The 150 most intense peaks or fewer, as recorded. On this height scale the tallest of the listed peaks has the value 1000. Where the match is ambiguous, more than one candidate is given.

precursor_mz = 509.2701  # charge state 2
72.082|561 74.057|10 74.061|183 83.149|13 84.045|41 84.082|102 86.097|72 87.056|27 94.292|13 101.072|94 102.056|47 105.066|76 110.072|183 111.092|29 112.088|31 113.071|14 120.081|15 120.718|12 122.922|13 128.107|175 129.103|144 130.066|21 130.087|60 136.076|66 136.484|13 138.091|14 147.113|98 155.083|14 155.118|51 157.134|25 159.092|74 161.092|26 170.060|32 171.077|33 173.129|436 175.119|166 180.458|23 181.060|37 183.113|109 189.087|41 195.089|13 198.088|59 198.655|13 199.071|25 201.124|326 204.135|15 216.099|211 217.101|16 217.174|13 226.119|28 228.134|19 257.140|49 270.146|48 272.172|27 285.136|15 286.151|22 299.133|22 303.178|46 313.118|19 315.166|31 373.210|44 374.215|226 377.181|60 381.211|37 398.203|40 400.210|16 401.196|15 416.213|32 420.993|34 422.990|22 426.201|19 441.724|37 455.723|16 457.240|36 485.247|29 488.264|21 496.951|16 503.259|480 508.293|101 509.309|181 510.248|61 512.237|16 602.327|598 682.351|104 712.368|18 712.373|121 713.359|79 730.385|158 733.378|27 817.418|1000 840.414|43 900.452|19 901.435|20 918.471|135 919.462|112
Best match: VTSQVEAQR - confident
PTMs: none
Calculated monoisotopic mass: 1016.5251 Da
Precursor mass error: +0.6 ppm
Explained intensity: 67%
Observed mass: 1016.526 Da
Residues the ladder does not order: none
Peaks accounted for:
72.08  immonium V
74.06  immonium T
84.05  immonium E-18
101.07  immonium Q
102.06  immonium E
112.09  immonium R-17
161.09  internal-TS-28
171.08  internal-TS-18
173.13  a2
175.12  y1
183.11  b2-18
189.09  internal-TS
198.09  internal-SQ-18
201.12  b2
216.10  internal-SQ
217.10  internal-SQ iso1
228.13  internal-QV
270.15  b3-18
286.15  y2-17
303.18  y2
315.17  internal-SQV
374.22  y3
398.20  b4-18
400.21  y7-18^2
416.21  b4
485.25  y4-18
503.26  y4
602.33  y5
712.37  y6-18
713.36  y6-17
730.39  y6
817.42  y7
900.45  y8-18
901.44  y8-17
918.47  y8

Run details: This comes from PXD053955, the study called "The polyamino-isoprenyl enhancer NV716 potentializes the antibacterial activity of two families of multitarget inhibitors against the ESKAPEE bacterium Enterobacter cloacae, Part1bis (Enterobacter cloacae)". The sample was taken from Enterobacter cloacae. Experimental condition: strain: ATCC 23355; material: cell lysate; extract: streptavidin enrichment of click-labelled proteins. Protease: trypsin. The experiment used Q Exactive Plus as its mass spectrometer. Peaks come from MaxQuant's processed lists, in which most multiply charged fragments are given as 1+.